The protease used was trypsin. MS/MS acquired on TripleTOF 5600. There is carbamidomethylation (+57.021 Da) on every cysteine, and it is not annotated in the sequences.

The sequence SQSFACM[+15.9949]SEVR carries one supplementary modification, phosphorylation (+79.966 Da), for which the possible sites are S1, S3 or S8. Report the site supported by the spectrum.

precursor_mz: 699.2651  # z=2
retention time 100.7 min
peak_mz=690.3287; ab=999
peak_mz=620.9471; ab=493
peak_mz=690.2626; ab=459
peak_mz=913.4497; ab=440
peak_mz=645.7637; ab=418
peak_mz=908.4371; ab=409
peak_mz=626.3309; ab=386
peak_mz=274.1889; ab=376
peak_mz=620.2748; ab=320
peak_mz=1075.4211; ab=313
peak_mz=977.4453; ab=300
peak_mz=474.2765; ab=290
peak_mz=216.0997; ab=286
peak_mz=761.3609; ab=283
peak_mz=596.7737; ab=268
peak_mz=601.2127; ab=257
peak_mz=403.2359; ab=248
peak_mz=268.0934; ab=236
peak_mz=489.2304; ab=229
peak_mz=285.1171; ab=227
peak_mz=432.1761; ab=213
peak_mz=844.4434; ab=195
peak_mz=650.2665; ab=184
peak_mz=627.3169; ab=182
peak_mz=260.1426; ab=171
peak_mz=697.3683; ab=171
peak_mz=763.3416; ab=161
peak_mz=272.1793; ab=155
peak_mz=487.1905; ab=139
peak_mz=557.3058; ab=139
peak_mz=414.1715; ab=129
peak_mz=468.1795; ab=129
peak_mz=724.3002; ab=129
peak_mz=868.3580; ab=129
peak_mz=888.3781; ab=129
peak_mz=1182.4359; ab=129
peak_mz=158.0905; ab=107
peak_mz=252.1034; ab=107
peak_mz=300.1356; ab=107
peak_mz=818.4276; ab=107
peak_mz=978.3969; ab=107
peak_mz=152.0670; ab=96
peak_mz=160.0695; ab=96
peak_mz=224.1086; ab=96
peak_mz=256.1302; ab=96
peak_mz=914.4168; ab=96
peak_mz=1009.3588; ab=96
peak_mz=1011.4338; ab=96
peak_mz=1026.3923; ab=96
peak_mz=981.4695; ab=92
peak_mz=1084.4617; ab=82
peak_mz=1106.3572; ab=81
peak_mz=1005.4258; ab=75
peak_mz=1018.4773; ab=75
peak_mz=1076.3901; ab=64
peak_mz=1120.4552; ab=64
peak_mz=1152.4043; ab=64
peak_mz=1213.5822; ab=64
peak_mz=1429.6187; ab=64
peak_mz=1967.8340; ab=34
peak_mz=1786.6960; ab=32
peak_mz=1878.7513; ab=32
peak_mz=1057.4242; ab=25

S3 is the modified position, so the peptide reads SQS[+79.9663]FACM[+15.9949]SEVR. The assignment to S3 agrees with b2 at 216.0997 and y9 at 1182.4359, while the assignment to S1 does not. A modification at S3 accounts for b5 at 601.2127 and y7 at 868.3580, whereas one at S8 does not.

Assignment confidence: firm
Annotated peaks:
m/z 158.0905: y1-NH3
m/z 216.0997: b2
m/z 274.1889: y2
m/z 285.1171: b3-H3PO4
m/z 403.2359: y3
m/z 601.2127: b5
m/z 620.2748: y5-NH3
m/z 650.2665: precursor-H3PO4²⁺
m/z 690.2626: precursor-H2O²⁺
m/z 868.3580: y7
m/z 1026.3923: b9-H3PO4
m/z 1084.4617: y9-H3PO4
m/z 1106.3572: b9-H2O
m/z 1182.4359: y9